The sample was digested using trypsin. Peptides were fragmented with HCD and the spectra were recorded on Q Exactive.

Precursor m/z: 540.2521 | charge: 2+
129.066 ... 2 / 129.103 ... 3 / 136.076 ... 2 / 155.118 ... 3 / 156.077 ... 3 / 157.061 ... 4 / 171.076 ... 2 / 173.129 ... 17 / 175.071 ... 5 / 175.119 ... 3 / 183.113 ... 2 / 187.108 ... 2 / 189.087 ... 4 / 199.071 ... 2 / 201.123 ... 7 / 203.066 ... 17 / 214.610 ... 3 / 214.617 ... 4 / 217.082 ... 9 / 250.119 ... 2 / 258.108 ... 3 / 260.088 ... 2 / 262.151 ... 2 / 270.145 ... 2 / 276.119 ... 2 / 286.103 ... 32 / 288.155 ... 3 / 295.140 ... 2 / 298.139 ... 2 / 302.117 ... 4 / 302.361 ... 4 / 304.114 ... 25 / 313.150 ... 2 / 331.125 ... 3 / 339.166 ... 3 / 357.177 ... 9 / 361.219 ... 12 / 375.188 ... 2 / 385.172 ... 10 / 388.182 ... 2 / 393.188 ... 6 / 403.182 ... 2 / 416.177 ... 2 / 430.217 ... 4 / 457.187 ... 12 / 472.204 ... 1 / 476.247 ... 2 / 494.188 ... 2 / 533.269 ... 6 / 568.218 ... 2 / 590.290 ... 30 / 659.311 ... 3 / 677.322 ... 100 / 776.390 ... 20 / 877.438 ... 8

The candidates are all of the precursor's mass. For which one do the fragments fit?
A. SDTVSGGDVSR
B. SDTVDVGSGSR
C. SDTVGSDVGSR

A = SDTVSGGDVSR. How many b and y ions does each candidate match? 13 for A, 9 for B and 10 for C.

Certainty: 99%
Marked peaks:
173.129: internal TV-CO
175.071: a2+
175.119: y1+
183.113: internal TV-H2O
187.108: internal VS
189.087: internal DT-CO
199.071: internal DT-H2O
201.123: internal TV
203.066: b2+
217.082: internal DT
262.151: y2+
270.145: internal TVS-H2O
276.119: a3+
286.103: b3-H2O+
288.155: internal TVS
304.114: b3+
339.166: y7++
361.219: y3+
375.188: a4+
385.172: b4-H2O+
403.182: b4+
430.217: y9-H2O++
472.204: b5-H2O+
476.247: y4+
533.269: y5+
590.290: y6+
659.311: y7-H2O+
677.322: y7+
776.390: y8+
877.438: y9+